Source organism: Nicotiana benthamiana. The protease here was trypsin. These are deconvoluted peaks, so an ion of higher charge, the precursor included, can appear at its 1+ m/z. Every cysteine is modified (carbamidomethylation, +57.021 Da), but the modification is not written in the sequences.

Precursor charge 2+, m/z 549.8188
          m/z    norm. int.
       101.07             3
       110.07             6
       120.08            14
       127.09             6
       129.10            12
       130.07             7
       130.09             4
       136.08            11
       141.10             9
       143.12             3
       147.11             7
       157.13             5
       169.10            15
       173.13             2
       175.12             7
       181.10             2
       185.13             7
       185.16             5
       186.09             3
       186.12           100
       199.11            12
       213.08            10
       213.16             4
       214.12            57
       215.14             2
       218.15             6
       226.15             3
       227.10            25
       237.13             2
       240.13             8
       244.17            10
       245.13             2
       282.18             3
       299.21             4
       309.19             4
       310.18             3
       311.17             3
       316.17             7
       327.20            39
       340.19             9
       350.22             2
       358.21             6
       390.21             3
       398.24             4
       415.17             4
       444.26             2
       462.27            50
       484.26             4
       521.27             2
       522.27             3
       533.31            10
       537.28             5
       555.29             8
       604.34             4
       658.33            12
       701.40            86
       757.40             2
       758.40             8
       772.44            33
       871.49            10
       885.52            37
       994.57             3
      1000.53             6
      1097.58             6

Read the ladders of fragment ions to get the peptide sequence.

Precursor record: m/z 549.8188 | charge 2+ | neutral mass 1097.623 Da.

Reading from the C-terminal end, the y series starts at water plus a proton (19.018):
y1 147.11: +128.09 = K
y2 218.15: +71.04 = A
y4 462.27: +244.12 = perhaps F + P, or L/I + M (order unknown)
y5 533.31: +71.04 = A
y6 604.34: +71.03 = A
y7 701.40: +97.06 = P
y8 772.44: +71.04 = A
y9 885.52: +113.08 = L/I
The last y ion falls 213.11 short of MH+, which corresponds to perhaps G + R, or N + V (order unknown)

Here is the b series, read from the N-terminus and starting from a proton (1.007):
b2 214.12: +213.11 = perhaps G + R, or N + V (order unknown)
b3 327.20: +113.08 = L/I
b4 398.24: +71.04 = A

Partial sequence: (213.11 Da)LAPAA(244.12 Da)AK. L stands for leucine or isoleucine, which have the same mass.

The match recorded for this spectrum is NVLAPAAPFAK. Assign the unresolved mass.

213.11: NV, 213.111 by calculation
244.12: PF, 244.121 by calculation
Calculated mass 1097.623 Da; observed 1097.623 Da.

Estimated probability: 0.99
Assigned peaks: F immonium at 120.08 | y1-18 at 129.10 | y1-17 at 130.09 | AP-28 internal at 141.10 | y1 at 147.11 | LA-28 internal at 157.13 | AP internal at 169.10 | LA internal at 185.13 | VL-28 internal at 185.16 | a2 at 186.12 | VL internal at 213.16 | b2 at 214.12 | y2 at 218.15 | APA internal at 240.13 | PF internal at 245.13 | a3 at 299.21 | b3-18 at 309.19 | b3-17 at 310.18 | APAA internal at 311.17 | APF internal at 316.17 | b3 at 327.20 | b4 at 398.24 | y4-18 at 444.26 | y4 at 462.27 | PAAPF internal at 484.26 | y5 at 533.31 | PAAPFA internal at 555.29 | y6 at 604.34 | y7 at 701.40 | y8 at 772.44 | y9 at 885.52